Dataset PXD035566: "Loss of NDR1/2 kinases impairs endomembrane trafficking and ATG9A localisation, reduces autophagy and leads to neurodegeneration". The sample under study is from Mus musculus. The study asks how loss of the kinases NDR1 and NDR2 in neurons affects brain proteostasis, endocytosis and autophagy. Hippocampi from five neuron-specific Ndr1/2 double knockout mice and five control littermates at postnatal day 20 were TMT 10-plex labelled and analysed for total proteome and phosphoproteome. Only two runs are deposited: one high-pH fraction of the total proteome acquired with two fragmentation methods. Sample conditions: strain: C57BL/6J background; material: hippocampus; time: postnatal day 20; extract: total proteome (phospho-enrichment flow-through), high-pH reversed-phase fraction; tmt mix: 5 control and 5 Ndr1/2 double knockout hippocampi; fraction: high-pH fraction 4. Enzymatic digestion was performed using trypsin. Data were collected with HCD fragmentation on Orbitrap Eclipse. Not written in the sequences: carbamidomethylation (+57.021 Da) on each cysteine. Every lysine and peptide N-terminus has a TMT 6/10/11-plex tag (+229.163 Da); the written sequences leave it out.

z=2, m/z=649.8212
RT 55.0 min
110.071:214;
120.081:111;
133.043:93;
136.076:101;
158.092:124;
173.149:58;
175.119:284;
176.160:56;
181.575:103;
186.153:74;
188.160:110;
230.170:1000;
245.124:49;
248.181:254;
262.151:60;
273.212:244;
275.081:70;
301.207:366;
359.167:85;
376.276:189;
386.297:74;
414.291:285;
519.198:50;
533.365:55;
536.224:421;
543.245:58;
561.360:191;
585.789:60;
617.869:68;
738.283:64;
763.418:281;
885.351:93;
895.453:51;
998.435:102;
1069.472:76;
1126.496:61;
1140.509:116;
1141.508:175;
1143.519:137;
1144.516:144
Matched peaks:
120.081 imm. F
133.043 imm. C(cam)
158.092 y1-17
175.119 y1
230.170 intact tag
245.124 y2-17
262.151 y2
273.212 a1
275.081 int. CN
301.207 b1
359.167 y3-17
386.297 a2
414.291 b2
519.198 y4-17
533.365 a3
536.224 y4
561.360 b3
738.283 y6
763.418 b5
885.351 y7
998.435 y8
Peptide: ALFSDCNSR
Probability correct: 99%
Modifications: only the fixed ones | From protein: Solute carrier organic anion transporter family member 1C1 (Slco1c1, Q9ERB5) | Protein's organism: Mus musculus